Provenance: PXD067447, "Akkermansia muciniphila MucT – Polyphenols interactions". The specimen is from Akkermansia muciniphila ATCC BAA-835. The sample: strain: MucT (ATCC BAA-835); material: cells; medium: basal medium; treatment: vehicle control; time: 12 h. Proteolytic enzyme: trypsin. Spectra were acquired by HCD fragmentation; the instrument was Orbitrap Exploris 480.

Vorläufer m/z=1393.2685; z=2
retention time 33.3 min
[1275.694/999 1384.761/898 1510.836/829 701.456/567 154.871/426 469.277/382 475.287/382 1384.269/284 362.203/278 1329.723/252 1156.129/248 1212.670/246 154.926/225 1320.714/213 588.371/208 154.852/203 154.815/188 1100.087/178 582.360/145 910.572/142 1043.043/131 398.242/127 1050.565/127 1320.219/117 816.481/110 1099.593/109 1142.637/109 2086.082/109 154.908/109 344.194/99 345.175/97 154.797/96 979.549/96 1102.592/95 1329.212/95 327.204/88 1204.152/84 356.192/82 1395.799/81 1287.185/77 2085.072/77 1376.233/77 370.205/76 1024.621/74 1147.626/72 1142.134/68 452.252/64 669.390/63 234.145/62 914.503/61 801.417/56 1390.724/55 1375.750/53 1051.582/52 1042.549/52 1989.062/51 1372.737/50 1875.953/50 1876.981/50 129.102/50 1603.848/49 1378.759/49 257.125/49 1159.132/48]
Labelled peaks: 234.145 = y2 +SK, 362.203 = y3 +Q, 475.287 = y4 +I, 588.371 = y5 +L, 701.456 = y6 +L, 816.481 = y7 +D, 979.549 = y8 +Y, 1275.694 = y12, 1390.724 = y13 +D, 1603.848 = y15 +GR, 1875.953 = y18 +NSA, 1989.062 = y19 +L, 1102.592 = y21++ +SK, 1159.132 = y22++ +I, 1287.185 = y25++ +NAA, 327.204 = b3 +VIN, 398.242 = b4 +A, 469.277 = b5 +A, 582.360 = b6 +I, 669.390 = b7 +S, 910.572 = b9 +KL, 1024.621 = b10 +N, 1395.799 = b14, 1510.836 = b15 +D, 2085.072 = b21, 1043.043 = b21++, 1099.593 = b22++ +L, 1156.129 = b23++ +L, 1212.670 = b24++ +I, 1320.219 = b26++ +QS, 129.102 = y1-H2O, 344.194 = y3-H2O, 345.175 = y3-NH3, 452.252 = b5-NH3, 1147.626 = b23-NH3++, 1204.152 = b24-NH3++, 1384.269 = precursor-H2O++, 1384.761 = precursor-NH3++, 257.125 = internal-NAA, 1100.087 = b22++ M+1, 1320.714 = b26++ M+1, 2086.082 = b21 M+1
Call: VINAAISKLNSAGRDPGAAYDLLIQSK (high)
Mods: none
Theoretical neutral mass: 2784.5134 Da
Explained intensity: 76%
Bonds covered: 20 of 26
Measured neutral mass: 2784.522 Da
Stretches of unproven order: V1-I2, S11-A12, G13-R14, P16-A19